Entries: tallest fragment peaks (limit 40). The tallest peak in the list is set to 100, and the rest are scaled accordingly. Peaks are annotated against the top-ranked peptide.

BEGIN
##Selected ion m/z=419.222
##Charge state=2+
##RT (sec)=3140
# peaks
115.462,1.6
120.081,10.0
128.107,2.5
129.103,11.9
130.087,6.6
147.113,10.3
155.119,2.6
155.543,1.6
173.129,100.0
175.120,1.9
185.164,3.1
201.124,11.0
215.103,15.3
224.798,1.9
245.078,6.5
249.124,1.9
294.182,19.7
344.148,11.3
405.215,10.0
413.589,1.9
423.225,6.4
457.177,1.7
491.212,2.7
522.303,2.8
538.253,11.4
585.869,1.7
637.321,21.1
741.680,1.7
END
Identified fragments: 147.113 = y1 +K, 294.182 = y2 +F, 423.225 = y3 +E, 538.253 = y4 +D, 637.321 = y5 +V, 201.124 = b2 +SL, 129.103 = y1-H2O, 130.087 = y1-NH3, 405.215 = y3-H2O, 173.129 = a2, 215.103 = internal-VD, 245.078 = internal-DE, 344.148 = internal-VDE, 491.212 = internal-VDEF, 120.081 = imm F
Proposed sequence: SLVDEFK - near certain
PTMs: none; Matched intensity: 90%; Backbone bonds with an ion: 5 of 6; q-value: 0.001; Termini: one end was not made by the enzyme; Order not fixed by the main ion series: S1-L2

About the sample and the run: The sample was taken from Homo sapiens. Experimental condition: material: brain tumor tissue; clinical group: meningioma. Cleaved with trypsin. Instrument used: Q Exactive. Fragmentation used: HCD.